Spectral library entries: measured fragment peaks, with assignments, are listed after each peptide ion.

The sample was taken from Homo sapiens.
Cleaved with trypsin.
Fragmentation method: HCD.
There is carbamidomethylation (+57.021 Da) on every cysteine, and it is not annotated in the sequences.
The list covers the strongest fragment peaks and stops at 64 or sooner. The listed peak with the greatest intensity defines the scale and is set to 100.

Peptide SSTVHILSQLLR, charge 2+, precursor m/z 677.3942
101.071 11 Q immonium
104.053 9
110.071 69 H immonium
115.087 6
120.081 32
129.102 11
130.065 24
132.080 9
136.076 52
142.110 6
147.112 9
159.091 36
169.133 15
171.113 14
173.128 56 internal-TV-CO
175.090 6
175.119 35 y1
183.149 25
197.128 11
199.107 6
201.123 12 internal-TV
203.084 7
211.144 8
223.155 20 internal-HI-CO
233.164 9
237.134 11 internal-VH
240.098 18
251.149 22 internal-HI
258.108 52 b3-H2O
271.176 7 y2-NH3
272.171 31
274.120 8
276.119 13 b3
288.203 5 y2
329.181 10 internal-LSQ
338.182 6 internal-TVH
357.176 16 b4-H2O
409.232 14
456.230 8
484.251 21 a5
490.306 60 y8(2+)
494.234 7 b5-H2O
512.246 41 b5
523.288 8
529.345 6 y4
539.841 6 y9(2+)
546.287 8
581.352 5 y10-H2O(2+)
597.334 6 a6
613.310 10
616.377 34 y5
625.329 25 b6
659.375 12
668.393 8 precursor-H2O(2+)
670.361 11
670.826 14
706.345 22
729.460 100 y6
732.339 5
738.415 6 b7
774.407 6
811.416 9
842.544 73 y7
979.603 66 y8
Confidence: 0.99